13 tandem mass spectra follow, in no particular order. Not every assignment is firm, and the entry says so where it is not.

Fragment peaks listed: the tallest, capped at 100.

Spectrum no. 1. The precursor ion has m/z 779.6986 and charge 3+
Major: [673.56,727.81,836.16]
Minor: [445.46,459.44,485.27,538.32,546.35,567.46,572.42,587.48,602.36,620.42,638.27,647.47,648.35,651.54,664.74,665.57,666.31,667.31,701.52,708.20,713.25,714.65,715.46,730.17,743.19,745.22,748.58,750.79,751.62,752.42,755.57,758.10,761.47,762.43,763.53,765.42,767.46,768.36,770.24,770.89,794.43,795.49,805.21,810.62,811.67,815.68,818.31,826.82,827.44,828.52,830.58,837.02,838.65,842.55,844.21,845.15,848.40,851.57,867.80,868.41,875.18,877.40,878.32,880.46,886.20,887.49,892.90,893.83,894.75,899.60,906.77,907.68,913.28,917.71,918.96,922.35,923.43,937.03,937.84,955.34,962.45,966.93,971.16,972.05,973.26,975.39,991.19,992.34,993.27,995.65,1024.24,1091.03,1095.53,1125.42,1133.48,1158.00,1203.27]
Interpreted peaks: 546.35 y5 | 567.46 y10++ | 648.35 b5-H2O | 666.31 b5 | 667.31 b5 iso1 | 673.56 y12++ | 730.17 y13++ | 794.43 y7 | 795.49 y7 iso1 | 836.16 y15++ | 923.43 y8 | 991.19 b8 | 992.34 b8 iso1
Putative peptide: EEEDYPDLPDPLEFTTGLQK via the M+1 peak, probability 0.99
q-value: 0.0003
Observed mass: 2336.074 Da (M+1 peak)
Order taken from the database: E1-Y5, P6-D7, P9-D10, P11-L12, F14-T15, T16-K20

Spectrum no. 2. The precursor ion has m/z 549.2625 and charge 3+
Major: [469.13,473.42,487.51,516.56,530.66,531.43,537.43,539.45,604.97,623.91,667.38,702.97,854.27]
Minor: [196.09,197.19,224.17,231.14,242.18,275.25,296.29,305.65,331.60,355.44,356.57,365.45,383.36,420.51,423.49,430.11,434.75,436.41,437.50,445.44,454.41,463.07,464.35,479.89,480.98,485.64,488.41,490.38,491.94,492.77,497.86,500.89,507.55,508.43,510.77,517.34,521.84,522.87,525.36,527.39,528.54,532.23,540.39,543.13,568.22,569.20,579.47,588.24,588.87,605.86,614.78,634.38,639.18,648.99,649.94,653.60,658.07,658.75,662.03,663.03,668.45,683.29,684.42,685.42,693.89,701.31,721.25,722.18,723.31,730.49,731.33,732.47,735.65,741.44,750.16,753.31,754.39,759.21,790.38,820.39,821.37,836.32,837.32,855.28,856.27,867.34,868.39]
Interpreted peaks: 242.18 b2 | 275.25 y2 | 463.07 b9++ or y15-H2O+++ | 469.13 y15+++ | 473.42 y10++ | 490.38 y5 | 530.66 y11++ | 568.22 b6-H2O | 569.20 b6-H2O iso1 | 588.24 y12++ | 623.91 y13++ | 634.38 y7 | 667.38 y14++ | 683.29 b7-H2O | 684.42 b7-H2O iso1 | 701.31 b7 | 702.97 y15++ | 741.44 b16-H2O++
Putative peptide: QIASADN[+0.9840]SHSGSGTGKK, probability 0.98
Mass error: -2.8 ppm
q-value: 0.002
Observed mass: 1644.766 Da
Order taken from the database: Q1-I2, S8-S10, G11-S12, G13-G15

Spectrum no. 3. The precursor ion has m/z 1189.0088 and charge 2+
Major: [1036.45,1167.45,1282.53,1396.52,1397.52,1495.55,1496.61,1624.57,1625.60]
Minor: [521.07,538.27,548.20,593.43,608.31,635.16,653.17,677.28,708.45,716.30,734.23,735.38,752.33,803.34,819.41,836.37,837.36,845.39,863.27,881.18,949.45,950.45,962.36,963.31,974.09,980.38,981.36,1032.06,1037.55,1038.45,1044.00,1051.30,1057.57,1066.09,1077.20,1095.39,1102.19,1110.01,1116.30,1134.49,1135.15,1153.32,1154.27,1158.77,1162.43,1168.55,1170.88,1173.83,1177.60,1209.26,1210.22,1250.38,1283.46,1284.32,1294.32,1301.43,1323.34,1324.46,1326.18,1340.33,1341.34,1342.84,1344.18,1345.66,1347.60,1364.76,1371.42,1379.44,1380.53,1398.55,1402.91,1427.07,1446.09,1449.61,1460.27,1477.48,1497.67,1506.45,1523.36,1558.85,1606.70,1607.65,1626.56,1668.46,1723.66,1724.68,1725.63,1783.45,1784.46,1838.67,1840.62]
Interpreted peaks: 593.43 y5 | 635.16 b5-H2O | 653.17 b5 | 708.45 y6 | 734.23 b6-H2O | 735.38 b6-H2O iso1 | 752.33 b6 | 819.41 y7-NH3 | 836.37 y7 | 837.36 y7 iso1 | 863.27 b7-H2O | 881.18 b7 | 949.45 y8 | 950.45 y8 iso1 | 962.36 b8-H2O | 963.31 b8-H2O iso1 | 980.38 b8 | 981.36 b8 iso1 | 1036.45 y9 | 1037.55 y9 iso1 | 1077.20 b9-NH3 | 1167.45 y10 | 1168.55 y10 iso1 | 1209.26 b10 | 1210.22 b10 iso1 | 1282.53 y11 | 1283.46 y11 iso1 | 1323.34 b11-NH3 | 1340.33 b11 | 1379.44 y12-NH3 | 1380.53 y12-NH3 iso1 | 1396.52 y12 | 1397.52 y12 iso1 | 1495.55 y13 | 1496.61 y13 iso1 | 1523.36 b13-NH3 | 1606.70 y14-H2O | 1607.65 y14-NH3 | 1624.57 y14 | 1625.60 y14 iso1 | 1668.46 b14 | 1723.66 y15 | 1724.68 y15 iso1 | 1783.45 b15 | 1784.46 b15 iso1 | 1838.67 y16
Putative peptide: WSC[+45.9877]DDVEVNDMSLQDYIAVK via the M+1 peak, probability 0.85 or WSC[+45.9877]DDVEVN[+0.9840]DMSLQDYIAVK, probability 0.05
Observed mass: 2376.003 Da (M+1 peak)
Order taken from the database: W1-D4, Y16-K20

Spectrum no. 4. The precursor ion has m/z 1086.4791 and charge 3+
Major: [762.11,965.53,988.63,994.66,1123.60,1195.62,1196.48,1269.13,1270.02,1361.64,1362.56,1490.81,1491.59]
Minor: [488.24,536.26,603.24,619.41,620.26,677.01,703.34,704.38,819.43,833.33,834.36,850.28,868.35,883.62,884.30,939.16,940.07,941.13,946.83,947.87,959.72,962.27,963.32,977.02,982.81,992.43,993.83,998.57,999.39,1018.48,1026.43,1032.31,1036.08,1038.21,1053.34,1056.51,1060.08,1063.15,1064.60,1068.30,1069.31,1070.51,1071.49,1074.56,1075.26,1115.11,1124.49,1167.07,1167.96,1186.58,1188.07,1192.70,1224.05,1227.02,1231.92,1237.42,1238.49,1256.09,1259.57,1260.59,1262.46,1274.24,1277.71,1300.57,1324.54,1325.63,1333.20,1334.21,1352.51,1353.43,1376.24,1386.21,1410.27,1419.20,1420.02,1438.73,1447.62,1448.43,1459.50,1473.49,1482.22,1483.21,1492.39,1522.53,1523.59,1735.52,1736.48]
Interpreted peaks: 488.24 y5 | 536.26 b5 | 603.24 y6 | 619.41 y11++ | 677.01 y12++ | 704.38 y7 | 762.11 y14++ | 819.43 y15++ | 833.33 y8 | 834.36 y8 iso1 | 850.28 b8-H2O | 947.87 y17++ | 962.27 y9 | 963.32 y9 iso1 | 965.53 y27+++ | 994.66 y28+++ | 998.57 y18++ | 1123.60 y20++ | 1167.07 y21++ | 1186.58 y22-H2O++ | 1195.62 y22++ | 1237.42 y11 | 1238.49 y11 iso1 | 1262.46 b12 | 1269.13 y23++ | 1277.71 b23++ | 1333.20 y24++ | 1352.51 y12 | 1361.64 y25++ | 1419.20 y26++ | 1438.73 y27-H2O++ | 1473.49 b14-H2O | 1482.22 y28-H2O++ | 1491.59 b14 | 1522.53 y14 | 1523.59 y14 iso1 | 1735.52 b16 | 1736.48 b16 iso1
Putative peptide: YLSGN[+0.9840]GQFGSSYTQEDGIDFKEETDAAGNR, probability 0.98
Mass error: +2.6 ppm
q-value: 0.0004
Observed mass: 3256.415 Da
Order taken from the database: Y1-L2, S11-Y12, G17-I18, F20-K21, A26-R30

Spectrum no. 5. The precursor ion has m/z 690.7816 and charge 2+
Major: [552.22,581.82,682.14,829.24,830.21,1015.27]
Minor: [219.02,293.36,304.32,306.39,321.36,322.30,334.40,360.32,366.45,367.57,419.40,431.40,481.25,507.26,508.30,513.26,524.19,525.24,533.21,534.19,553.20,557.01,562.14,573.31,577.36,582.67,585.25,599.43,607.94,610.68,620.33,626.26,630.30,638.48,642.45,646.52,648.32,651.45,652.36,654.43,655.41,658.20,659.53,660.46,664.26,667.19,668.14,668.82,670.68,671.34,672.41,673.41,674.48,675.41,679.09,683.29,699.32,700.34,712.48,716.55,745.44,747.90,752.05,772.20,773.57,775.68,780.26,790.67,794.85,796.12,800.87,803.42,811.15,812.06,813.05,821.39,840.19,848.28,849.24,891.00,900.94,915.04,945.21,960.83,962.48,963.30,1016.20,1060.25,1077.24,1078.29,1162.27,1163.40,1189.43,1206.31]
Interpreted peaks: 219.02 b2 | 304.32 y2 | 524.19 a4 | 533.21 y4 | 552.22 b4 | 553.20 b4 iso1 | 581.82 y8++ | 655.41 y9++ | 664.26 y5-H2O | 671.34 a5 | 682.14 y5 | 683.29 y5 iso1 | 699.32 b5 | 700.34 b5 iso1 | 811.15 y6-H2O | 829.24 y6 | 848.28 b6 | 945.21 b7-NH3 | 962.48 b7 | 1015.27 y7 | 1016.20 y7 iso1 | 1060.25 b8-NH3 | 1077.24 b8 | 1078.29 b8 iso1 | 1162.27 y8 | 1163.40 y8 iso1
Putative peptide: AFFWFC[+45.9877]NDER, probability 0.99
Mass error: +4.3 ppm
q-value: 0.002
Observed mass: 1379.549 Da
Order taken from the database: E9-R10

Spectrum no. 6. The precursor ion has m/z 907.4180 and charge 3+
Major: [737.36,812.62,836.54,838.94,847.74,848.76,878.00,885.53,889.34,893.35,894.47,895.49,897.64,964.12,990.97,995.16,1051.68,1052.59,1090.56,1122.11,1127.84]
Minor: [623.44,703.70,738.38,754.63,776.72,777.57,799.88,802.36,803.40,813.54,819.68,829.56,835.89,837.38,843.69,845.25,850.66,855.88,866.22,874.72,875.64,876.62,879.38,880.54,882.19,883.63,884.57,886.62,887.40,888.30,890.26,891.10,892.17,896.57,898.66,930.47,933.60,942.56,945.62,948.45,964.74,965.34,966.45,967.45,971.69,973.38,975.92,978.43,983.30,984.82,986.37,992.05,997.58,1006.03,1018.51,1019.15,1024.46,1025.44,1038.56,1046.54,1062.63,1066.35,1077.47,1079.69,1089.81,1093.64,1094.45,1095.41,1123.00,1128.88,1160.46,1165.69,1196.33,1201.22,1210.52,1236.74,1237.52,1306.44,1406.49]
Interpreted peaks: 623.44 y5 | 737.36 y6 | 738.38 y6 iso1 | 836.54 y7 | 848.76 b16++ | 893.35 y8 | 894.47 y8 iso1 | 942.56 b18++ | 1024.46 y9 | 1025.44 y9 iso1 | 1210.52 y22++ | 1237.52 b23++
Putative peptide: SVLDDSEDN[+0.9840]FAIVFAAMGVNM[+15.9949]ETAR via the M+1 peak, probability 0.75 or SVLDDSEDNFAIVFAAMGVNM[+15.9949]ETAR via the M+2 peak, probability 0.10 or something unlisted, probability 0.15
The 1 Da shift has two readings: isotope or deamidation.
Observed mass: 2719.232 Da (M+1 peak)

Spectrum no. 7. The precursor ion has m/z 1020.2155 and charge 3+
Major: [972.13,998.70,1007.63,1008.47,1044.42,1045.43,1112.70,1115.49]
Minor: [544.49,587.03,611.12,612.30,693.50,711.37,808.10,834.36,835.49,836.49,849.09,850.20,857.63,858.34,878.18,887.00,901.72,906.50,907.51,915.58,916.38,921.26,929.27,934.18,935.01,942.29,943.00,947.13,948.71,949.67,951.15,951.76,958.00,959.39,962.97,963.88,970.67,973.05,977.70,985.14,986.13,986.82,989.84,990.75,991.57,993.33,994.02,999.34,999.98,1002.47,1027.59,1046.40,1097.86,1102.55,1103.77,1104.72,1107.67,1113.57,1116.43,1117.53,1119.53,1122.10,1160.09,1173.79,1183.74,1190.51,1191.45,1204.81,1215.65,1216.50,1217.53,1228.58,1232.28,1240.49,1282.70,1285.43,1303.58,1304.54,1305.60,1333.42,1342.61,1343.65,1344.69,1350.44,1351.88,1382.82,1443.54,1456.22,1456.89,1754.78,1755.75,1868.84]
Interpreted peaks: 834.36 y8 | 835.49 y8 iso1 | 858.34 b16++ | 878.18 y18++ or b17-H2O++ | 887.00 b17++ | 972.13 b19++ | 998.70 b20-H2O++ | 1007.63 b20++ | 1044.42 y10 | 1045.43 y10 iso1 | 1112.70 b22++ | 1115.49 y11 | 1116.43 y11 iso1 | 1119.53 b10 | 1190.51 b11 | 1191.45 b11 iso1 | 1228.58 y12 | 1303.58 b12 | 1304.54 b12 iso1 | 1342.61 y14 | 1456.22 b29++
Putative peptide: SHLQNLPDLTALPDVTGGLAPLPSAGDLFK via the M+1 peak, probability 0.99
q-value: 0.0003
Observed mass: 3057.625 Da (M+1 peak)
Order taken from the database: S1-T10, P13-T16, P21-L22, P23-F29

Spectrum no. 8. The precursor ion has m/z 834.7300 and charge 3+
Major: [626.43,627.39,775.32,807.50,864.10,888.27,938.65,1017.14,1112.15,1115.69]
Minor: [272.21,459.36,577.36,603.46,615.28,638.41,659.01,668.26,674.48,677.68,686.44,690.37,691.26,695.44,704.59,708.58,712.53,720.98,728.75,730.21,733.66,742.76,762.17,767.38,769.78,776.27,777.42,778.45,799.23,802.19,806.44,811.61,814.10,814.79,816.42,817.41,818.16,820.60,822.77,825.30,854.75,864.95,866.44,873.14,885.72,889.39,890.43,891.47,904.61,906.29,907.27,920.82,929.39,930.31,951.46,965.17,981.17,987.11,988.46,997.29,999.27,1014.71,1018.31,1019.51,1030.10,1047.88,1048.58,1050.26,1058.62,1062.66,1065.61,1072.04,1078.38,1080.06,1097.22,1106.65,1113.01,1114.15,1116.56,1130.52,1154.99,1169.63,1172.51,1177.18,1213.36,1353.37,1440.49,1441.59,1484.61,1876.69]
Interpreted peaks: 272.21 y2 | 626.43 y5 | 627.39 y5 iso1 | 686.44 b12++ or y12-H2O++ | 695.44 y12++ | 733.66 b13-H2O++ | 742.76 b13++ or y13-H2O++ | 775.32 y6 | 776.27 y6 iso1 | 807.50 b14++ | 818.16 b7-H2O | 854.75 b15-H2O++ | 864.10 b15++ | 888.27 y7 | 889.39 y7 iso1 | 929.39 b16-H2O++ | 938.65 b16++ | 987.11 b17++ | 988.46 y17-H2O++ | 997.29 y17++ | 999.27 b8 | 1017.14 y8 | 1018.31 y8 iso1 | 1047.88 y18++ | 1080.06 b18++ | 1106.65 b19-H2O++ | 1112.15 y19++ | 1115.69 b19++ | 1130.52 y9 | 1154.99 b20-H2O++ | 1213.36 b10 | 1484.61 b13
Putative peptide: DYQTSIQYLTSAIELC[+45.9877]PWAPR via the M+1 peak, probability 0.99
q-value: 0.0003
Observed mass: 2501.168 Da (M+1 peak)
Order taken from the database: D1-Y2, S5-Y8, S11-A12, P20-R21

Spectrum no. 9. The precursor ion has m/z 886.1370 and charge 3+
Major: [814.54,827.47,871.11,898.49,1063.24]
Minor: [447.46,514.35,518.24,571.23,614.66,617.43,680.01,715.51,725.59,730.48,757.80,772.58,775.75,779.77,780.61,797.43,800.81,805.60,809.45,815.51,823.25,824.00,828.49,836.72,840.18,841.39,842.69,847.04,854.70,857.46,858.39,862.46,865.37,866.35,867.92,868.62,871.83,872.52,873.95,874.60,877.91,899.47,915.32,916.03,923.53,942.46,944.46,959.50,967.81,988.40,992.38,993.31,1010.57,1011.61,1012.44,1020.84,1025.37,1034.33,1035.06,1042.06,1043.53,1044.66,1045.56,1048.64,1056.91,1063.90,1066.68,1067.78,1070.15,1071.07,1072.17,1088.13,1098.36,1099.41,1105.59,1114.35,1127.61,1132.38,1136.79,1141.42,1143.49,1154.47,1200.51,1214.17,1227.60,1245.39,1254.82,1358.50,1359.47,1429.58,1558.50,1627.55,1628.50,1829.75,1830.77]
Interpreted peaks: 514.35 b5 | 518.24 y5 | 571.23 b6 | 617.43 y6 | 680.01 b13++ | 715.51 b14++ | 730.48 y7 | 779.77 b15++ or y15++ | 797.43 b8 | 809.45 y8-H2O | 814.54 b16-H2O++ | 823.25 b16++ | 827.47 y8 | 828.49 y8 iso1 | 871.11 b17-H2O++ | 898.49 y9 | 899.47 y9 iso1 | 915.32 b18++ | 944.46 b9 | 1011.61 y10 or b20-H2O++ | 1043.53 y20++ | 1070.15 b21++ | 1072.17 y21++ | 1098.36 b11 or y11 | 1105.59 b22++ | 1127.61 y22-H2O++ | 1141.42 b23++ | 1227.60 y12 | 1245.39 b12 | 1358.50 b13 | 1359.47 b13 iso1 | 1429.58 b14 | 1558.50 b15 | 1627.55 b16-H2O | 1628.50 b16-H2O iso1 | 1829.75 b18 | 1830.77 b18 iso1
Putative peptide: VLTAEGPEFN[-17.0265]GFLAESIAPLVAATQK, probability 0.65 or something unlisted, probability 0.35
Observed mass: 2655.389 Da

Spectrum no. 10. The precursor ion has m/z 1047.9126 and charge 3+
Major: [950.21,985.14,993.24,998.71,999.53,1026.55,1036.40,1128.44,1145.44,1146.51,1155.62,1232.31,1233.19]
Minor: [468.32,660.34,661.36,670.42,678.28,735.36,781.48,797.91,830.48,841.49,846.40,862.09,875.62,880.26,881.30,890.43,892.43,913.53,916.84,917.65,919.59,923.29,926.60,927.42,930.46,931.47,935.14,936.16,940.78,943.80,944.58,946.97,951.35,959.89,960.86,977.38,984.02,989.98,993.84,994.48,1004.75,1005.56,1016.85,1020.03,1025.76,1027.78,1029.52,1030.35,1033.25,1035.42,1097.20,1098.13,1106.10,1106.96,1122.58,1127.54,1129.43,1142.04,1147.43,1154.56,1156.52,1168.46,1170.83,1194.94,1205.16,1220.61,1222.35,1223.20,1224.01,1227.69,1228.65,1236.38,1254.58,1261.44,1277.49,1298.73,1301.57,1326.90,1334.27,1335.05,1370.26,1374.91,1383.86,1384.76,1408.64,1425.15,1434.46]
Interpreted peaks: 670.42 y6 | 678.28 b6 | 930.46 y8 | 935.14 b16-H2O++ | 943.80 b16++ | 993.24 b17++ | 998.71 y17++ | 1030.35 b9 | 1106.10 b19++ or y19++ | 1127.54 b10-H2O | 1128.44 b10-NH3 | 1129.43 b10-NH3 iso1 | 1145.44 b10 | 1146.51 b10 iso1 | 1154.56 b20++ or y20++ | 1155.62 y10 | 1156.52 y10 iso1 | 1232.31 y21++ | 1236.38 b21++ | 1254.58 y11 | 1301.57 b11 | 1334.27 b23++ | 1383.86 b24++ or y12
Putative peptide: QVVHVDRPVDRPYPVEVPKPYPVVVEK via the M+1 peak, probability 0.95
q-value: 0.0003
Observed mass: 3140.716 Da (M+1 peak)
Order taken from the database: Q1-D6, R7-V9, P12-E16, P18-K19, P20-Y21, P22-V23, V24-K27

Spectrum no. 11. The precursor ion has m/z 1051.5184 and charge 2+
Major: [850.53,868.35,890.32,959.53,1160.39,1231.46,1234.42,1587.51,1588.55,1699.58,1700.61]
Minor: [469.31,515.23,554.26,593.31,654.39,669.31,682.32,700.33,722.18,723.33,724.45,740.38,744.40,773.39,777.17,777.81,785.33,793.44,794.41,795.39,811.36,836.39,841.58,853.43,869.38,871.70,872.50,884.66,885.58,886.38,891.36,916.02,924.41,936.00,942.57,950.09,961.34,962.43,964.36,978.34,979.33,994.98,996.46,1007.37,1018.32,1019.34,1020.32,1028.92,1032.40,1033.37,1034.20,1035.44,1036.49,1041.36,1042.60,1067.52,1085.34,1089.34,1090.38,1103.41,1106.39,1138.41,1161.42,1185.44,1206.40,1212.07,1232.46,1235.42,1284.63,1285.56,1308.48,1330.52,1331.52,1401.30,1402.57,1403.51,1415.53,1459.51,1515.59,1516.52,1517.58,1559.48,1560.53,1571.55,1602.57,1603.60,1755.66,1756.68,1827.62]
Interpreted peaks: none
Putative peptide: no peptide assigned
Observed mass: 2101.022 Da

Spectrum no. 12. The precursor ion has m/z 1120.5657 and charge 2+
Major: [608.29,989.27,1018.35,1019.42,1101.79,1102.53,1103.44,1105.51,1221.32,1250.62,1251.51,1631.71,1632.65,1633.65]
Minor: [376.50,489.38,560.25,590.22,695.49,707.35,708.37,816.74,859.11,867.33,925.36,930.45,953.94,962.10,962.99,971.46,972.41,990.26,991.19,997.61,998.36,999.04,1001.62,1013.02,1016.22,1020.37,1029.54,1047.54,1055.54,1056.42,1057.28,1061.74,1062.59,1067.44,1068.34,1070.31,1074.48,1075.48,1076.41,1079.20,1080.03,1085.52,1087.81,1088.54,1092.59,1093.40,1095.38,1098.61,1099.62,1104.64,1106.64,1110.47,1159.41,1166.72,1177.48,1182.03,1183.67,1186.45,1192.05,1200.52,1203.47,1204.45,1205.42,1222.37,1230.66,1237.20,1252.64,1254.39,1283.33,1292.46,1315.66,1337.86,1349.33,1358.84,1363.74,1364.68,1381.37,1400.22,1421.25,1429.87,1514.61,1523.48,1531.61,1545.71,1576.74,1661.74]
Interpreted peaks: 560.25 y5 | 590.22 b5-H2O | 707.35 y6 | 708.37 y6 iso1 | 859.11 b8-NH3 | 972.41 b9-NH3 | 989.27 b9 | 990.26 b9 iso1 | 1018.35 y9 | 1019.42 y9 iso1 | 1221.32 b11 | 1222.37 b11 iso1 | 1250.62 y11 | 1251.51 y11 iso1 | 1363.74 y12 | 1514.61 b14-H2O | 1631.71 y15 | 1632.65 y15 iso1
Putative peptide: M[+15.9949]LMDTPGNLMTPTIFSQVVK via the M+1 peak, probability 0.50 or MLM[+15.9949]DTPGNLMTPTIFSQVVK via the M+1 peak, probability 0.40
The peaks do not settle the modification site.
Observed mass: 2239.117 Da (M+1 peak)

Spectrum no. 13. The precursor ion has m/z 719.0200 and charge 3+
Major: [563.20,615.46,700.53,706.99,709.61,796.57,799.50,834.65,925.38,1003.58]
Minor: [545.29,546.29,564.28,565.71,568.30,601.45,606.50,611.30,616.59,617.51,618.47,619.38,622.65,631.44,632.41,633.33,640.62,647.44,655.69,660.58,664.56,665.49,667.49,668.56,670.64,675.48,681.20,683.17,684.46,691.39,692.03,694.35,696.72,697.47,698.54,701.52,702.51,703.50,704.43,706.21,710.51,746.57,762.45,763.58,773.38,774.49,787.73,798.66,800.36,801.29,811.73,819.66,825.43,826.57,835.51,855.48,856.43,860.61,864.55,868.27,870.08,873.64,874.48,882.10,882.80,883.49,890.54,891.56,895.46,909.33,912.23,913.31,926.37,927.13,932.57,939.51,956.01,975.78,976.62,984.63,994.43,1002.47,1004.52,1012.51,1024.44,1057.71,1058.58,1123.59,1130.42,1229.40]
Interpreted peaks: 545.29 b5-H2O | 563.20 b5 | 564.28 b5 iso1 | 615.46 b11++ | 647.44 y6 | 691.39 y12++ | 762.45 y7 | 773.38 b7 | 796.57 y14++ | 860.61 y15++ | 874.48 b8 | 925.38 y8 | 926.37 y8 iso1 | 932.57 b16++ | 1002.47 b9 | 1024.44 y9 | 1130.42 b10
Putative peptide: TGEFQPLTQQVYDDIQSGK via the M+1 peak, probability 0.99
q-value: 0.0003
Observed mass: 2154.038 Da (M+1 peak)
Order taken from the database: T1-F4, P6-L7, D14-Q16, S17-K19

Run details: The biological source of the sample is Bemisia tabaci. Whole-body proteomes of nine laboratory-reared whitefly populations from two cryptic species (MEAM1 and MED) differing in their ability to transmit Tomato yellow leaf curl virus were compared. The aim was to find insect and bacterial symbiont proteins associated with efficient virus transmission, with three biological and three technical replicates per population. The peptides result from digestion with trypsin. The instrument in this experiment was LTQ Orbitrap Velos. Low-resolution MS/MS; allow 0.5 m/z on fragment masses.